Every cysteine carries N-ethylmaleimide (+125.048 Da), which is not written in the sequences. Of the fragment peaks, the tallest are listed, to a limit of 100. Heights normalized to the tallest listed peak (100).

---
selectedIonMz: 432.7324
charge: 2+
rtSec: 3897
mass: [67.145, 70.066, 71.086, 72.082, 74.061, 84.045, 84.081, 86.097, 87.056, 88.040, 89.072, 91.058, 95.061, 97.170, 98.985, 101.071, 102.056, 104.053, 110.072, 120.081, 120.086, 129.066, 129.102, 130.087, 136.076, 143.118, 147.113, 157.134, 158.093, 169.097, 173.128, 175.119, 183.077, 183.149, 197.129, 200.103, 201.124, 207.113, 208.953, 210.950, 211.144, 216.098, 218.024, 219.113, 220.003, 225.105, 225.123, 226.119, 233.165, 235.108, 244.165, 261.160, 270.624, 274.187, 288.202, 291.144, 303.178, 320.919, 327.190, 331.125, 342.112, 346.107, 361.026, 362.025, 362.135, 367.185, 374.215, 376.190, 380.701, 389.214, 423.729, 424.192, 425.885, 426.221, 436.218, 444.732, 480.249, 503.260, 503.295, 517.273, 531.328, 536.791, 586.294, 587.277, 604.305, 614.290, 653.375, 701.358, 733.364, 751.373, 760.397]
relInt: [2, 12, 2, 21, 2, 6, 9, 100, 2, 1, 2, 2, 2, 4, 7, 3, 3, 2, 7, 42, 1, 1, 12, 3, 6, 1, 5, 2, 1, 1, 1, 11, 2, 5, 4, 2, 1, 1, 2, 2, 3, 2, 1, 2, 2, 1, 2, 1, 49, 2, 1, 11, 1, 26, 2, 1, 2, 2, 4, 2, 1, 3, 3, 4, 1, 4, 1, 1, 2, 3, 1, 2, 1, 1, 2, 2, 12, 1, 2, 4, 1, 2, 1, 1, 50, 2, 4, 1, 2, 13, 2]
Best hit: LFSQDVR
Confidence in the match: secure, 99%
Other possibilities: none
Chemical formula: C38H61N11O12; Calculated mass: 863.4501 Da; Mass error: +0.2 ppm; Order taken from the database: none
Annotation: y1 = 175.12, y2 = 274.19, y3 = 389.21, y4 = 517.27, y5 = 604.31, y6 = 751.37, y6++ = 376.19, b2 = 261.16, y1-NH3 = 158.09, y5-H2O = 586.29, y5-NH3 = 587.28, y6-H2O = 733.36, y6-H2O++ = 367.19, a2 = 233.17, precursor-H2O++ = 423.73, int(FS-CO) = 207.11, int(SQ) = 216.10, int(FS) = 235.11, int(SQD) = 331.13, imm(V) = 72.08, imm(Q-NH3) = 84.05, imm(L/I) = 86.10, imm(D) = 88.04, imm(Q) = 101.07, imm(F) = 120.08

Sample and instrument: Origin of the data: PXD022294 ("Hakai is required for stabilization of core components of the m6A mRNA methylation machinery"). The specimen is from Drosophila melanogaster. Recorded for this sample: strain: S2R+; material: cells; genotype: control knockdown (lacZ dsRNA). Peptides were produced with trypsin as the protease. Recorded with HCD fragmentation (instrument: Q Exactive Plus).